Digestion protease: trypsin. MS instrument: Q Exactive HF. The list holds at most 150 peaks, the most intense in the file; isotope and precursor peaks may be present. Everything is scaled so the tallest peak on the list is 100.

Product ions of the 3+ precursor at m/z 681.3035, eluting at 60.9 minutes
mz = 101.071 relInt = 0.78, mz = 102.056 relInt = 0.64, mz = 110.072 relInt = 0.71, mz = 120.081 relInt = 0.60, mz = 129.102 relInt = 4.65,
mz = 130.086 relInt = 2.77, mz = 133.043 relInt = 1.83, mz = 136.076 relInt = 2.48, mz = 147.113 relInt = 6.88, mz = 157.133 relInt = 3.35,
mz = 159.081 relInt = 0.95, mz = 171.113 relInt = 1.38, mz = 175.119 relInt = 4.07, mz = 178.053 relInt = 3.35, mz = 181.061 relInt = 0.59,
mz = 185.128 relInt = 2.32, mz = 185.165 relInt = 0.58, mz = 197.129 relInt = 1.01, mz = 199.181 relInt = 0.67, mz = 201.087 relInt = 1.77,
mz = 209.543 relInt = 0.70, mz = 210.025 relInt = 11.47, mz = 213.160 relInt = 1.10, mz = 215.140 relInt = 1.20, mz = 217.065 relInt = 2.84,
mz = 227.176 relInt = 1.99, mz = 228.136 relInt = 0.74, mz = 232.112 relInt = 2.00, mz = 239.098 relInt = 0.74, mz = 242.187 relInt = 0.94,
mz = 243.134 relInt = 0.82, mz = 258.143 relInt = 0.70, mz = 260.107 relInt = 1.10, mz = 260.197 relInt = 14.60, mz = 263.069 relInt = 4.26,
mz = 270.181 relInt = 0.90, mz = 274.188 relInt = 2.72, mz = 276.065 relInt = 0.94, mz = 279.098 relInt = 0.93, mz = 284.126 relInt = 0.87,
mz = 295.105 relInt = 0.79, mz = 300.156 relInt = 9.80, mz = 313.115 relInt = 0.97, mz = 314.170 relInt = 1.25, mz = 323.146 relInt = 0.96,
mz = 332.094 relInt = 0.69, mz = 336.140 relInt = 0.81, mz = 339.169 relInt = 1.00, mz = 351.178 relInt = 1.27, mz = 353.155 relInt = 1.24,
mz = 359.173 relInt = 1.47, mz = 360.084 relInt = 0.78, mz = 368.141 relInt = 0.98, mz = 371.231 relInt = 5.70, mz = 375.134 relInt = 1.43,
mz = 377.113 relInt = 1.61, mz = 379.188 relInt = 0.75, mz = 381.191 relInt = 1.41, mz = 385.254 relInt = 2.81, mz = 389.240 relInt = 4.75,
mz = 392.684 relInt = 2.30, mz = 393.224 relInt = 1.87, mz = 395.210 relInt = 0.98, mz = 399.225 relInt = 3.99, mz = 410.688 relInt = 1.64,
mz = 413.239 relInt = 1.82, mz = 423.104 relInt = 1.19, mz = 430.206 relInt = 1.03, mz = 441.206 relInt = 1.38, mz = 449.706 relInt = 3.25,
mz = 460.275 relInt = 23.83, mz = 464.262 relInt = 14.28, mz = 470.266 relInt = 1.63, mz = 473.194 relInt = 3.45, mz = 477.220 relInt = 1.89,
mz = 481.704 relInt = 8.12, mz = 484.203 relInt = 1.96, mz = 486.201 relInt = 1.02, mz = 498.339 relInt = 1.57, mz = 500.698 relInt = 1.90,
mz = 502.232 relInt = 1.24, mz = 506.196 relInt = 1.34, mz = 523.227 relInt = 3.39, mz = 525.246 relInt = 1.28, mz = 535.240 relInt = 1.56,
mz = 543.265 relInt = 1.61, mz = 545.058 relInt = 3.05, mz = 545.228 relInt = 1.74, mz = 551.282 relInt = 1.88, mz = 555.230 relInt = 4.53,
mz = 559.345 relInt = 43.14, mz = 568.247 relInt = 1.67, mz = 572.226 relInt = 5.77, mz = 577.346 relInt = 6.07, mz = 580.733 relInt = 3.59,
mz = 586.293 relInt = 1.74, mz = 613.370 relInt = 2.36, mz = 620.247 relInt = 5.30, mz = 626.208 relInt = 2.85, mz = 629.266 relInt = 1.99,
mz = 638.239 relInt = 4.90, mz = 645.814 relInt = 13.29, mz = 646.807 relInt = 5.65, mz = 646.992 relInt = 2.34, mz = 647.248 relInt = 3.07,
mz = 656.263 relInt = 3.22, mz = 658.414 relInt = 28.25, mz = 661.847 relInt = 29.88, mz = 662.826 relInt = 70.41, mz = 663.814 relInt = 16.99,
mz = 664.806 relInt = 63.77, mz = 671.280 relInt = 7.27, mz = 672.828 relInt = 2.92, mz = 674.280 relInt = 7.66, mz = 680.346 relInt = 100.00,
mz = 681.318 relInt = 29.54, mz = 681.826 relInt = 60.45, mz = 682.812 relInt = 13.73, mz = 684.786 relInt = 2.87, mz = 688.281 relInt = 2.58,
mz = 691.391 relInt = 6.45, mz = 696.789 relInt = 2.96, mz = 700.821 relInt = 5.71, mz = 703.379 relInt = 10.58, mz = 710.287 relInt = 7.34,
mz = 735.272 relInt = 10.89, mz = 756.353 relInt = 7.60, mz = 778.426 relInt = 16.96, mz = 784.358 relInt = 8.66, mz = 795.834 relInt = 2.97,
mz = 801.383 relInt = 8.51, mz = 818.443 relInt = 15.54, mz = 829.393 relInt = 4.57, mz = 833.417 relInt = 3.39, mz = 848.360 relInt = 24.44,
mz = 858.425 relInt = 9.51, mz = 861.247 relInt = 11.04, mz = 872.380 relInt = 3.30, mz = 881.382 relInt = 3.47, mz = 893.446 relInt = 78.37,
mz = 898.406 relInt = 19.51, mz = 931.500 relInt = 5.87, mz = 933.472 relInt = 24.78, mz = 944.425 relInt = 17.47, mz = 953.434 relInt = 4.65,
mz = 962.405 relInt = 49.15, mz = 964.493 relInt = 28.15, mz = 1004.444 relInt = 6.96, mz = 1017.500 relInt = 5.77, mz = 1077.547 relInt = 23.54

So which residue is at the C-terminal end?
K, lysine.

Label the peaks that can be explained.
147.11 -> y1, 260.20 -> y2, 389.24 -> y3, 460.28 -> y4, 559.35 -> y5, 658.41 -> y6, 818.44 -> y7, 933.47 -> y8, 263.07 -> b2, 377.11 -> b3, 620.25 -> b5, 735.27 -> b6, 368.14 -> b6^2, 848.36 -> b7, 962.41 -> b8, 481.70 -> b8^2, 129.10 -> y1-18, 130.09 -> y1-17, 242.19 -> y2-18, 371.23 -> y3-18, 645.81 -> y11-17^2, 313.12 -> b3-64, 360.08 -> b3-17, 671.28 -> b6-64, 784.36 -> b7-64, 898.41 -> b8-64, 473.19 -> b8-17^2, 270.18 -> int(VVA), 300.16 -> int(VAE), 314.17 -> int(AEI), 359.17 -> int(C(cam)VV), 375.13 -> int(DC(cam)V), 399.23 -> int(VVAE), 413.24 -> int(VAEI), 423.10 -> int(M(ox)DC(cam)), 102.06 -> E immonium, 133.04 -> C(cam) immonium

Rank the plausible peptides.
M(ox)DNSRDLNM(ox)DC(cam)VVAEIK, probability 99%

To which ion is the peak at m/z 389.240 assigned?
m/z 389.240 represents y3, namely the last 3 residues (EIK), charge 1+.